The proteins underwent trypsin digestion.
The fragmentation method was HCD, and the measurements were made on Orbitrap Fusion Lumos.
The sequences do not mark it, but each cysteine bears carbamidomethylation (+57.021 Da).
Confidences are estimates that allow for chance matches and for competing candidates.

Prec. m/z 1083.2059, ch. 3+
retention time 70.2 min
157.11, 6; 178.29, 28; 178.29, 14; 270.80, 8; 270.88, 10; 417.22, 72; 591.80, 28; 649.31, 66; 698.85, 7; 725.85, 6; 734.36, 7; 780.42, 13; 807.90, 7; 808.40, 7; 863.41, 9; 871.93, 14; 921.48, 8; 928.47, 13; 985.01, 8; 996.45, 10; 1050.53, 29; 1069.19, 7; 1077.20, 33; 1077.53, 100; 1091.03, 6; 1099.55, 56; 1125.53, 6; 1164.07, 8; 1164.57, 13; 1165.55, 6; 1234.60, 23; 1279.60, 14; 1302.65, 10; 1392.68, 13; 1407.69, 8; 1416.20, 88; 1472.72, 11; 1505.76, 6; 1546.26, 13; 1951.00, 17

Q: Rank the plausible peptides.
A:
  RFPLHEMRDDVAFQIINDELYLDGNAR, probability 99%

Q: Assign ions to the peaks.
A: 1077.53 (precursor-NH3 3+); 1416.20 (b23 2+); 417.22 (y4); 649.31 (b10 2+); 1099.55 (b18 2+); 1077.20 (precursor-H2O 3+); 1050.53 (y9); 591.80 (b9 2+); 1234.60 (y21 2+); 1951.00 (y17); 871.93 (b14 2+); 1279.60 (y11); 1546.26 (y26 2+); 928.47 (b15 2+); 1392.68 (y12); 1164.57 (b9-H2O); 780.42 (b6); 1472.72 (y25 2+); 863.41 (b14-NH3 2+); 1407.69 (b23-NH3 2+); 1164.07 (b19 2+); 921.48 (y8); 985.01 (b16 2+); 808.40 (y7); 807.90 (b13 2+); 734.36 (b12 2+); 698.85 (b11 2+); 1091.03 (y19 2+); 1505.76 (y13); 725.85 (b12-NH3 2+); 157.11 (y1-H2O); 1165.55 (y10)

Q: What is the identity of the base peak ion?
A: m/z 1077.53 is labelled precursor-NH3 3+, which refers to the whole peptide after loss of ammonia.

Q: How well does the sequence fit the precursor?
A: The m/z should be 1083.2033 in theory, so the error is +2.4 ppm.

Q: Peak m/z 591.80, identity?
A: What appears at m/z 591.80 is b9 2+, namely the first 9 residues (RFPLHEMRD), charge 2+.

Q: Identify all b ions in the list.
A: b6, b9, b10, b11, b12, b13, b14, b15, b16, b18, b19 and b23.